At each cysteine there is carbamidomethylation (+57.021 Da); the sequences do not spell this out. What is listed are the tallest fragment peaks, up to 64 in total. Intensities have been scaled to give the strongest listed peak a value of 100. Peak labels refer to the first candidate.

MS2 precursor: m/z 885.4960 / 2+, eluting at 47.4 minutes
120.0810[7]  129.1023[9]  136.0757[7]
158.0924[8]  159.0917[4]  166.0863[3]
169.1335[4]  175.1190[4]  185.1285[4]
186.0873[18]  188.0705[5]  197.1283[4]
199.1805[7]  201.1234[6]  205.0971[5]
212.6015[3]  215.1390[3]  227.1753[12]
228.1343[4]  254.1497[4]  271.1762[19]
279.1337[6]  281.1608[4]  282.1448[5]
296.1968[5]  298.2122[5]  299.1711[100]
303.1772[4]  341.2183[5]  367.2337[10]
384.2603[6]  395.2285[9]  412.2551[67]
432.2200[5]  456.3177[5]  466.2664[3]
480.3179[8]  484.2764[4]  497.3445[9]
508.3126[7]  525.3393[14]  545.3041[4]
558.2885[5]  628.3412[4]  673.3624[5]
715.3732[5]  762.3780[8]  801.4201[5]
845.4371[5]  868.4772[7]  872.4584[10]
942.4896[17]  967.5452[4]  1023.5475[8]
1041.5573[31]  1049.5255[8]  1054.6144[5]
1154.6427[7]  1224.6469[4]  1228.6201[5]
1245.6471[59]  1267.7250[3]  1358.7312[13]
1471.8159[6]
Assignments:
b3	299.17
b4	412.26
y11	1245.65
a3	271.18
b2	186.09
b5	525.34
y12	1358.73
int. LL	227.18
b4-NH3	395.23
a5	497.34
a2	158.09
y6	762.38
y9	1049.53
int. LL-CO	199.18
b5-NH3	508.31
int. SI	201.12
a4	384.26
y13	1471.82
int. ALL	298.21
b3-NH3	282.14
y1	205.10
y11-NH3	1228.62
int. PVSSI	484.28
int. PV	197.13
immonium W	159.09
int. AL	185.13
int. PV-CO	169.13
b3-H2O	281.16
Candidates, best first: {"NALLLPVSSISENKVW": "90%"}
Modifications: none | Measured neutral mass: 1768.977 Da | Residues whose order the peaks leave open: N1-A2, P6-V7, S8-I10, S11-V15

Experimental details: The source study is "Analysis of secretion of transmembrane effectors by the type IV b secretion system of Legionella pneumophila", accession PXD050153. Organism of origin: Legionella pneumophila. The study asks how transmembrane-domain effectors of Legionella pneumophila are secreted by the type IVb (Dot/Icm) secretion system. Bacterial crude membranes were separated on a sucrose density gradient into 12 fractions, and fractions were analysed by in-gel digestion and LC-MS/MS to profile effector localisation. Some inner membrane samples were urea-extracted before analysis. The proteins were cleaved with trypsin. Instrument used: Q Exactive. Fragmentation used: HCD.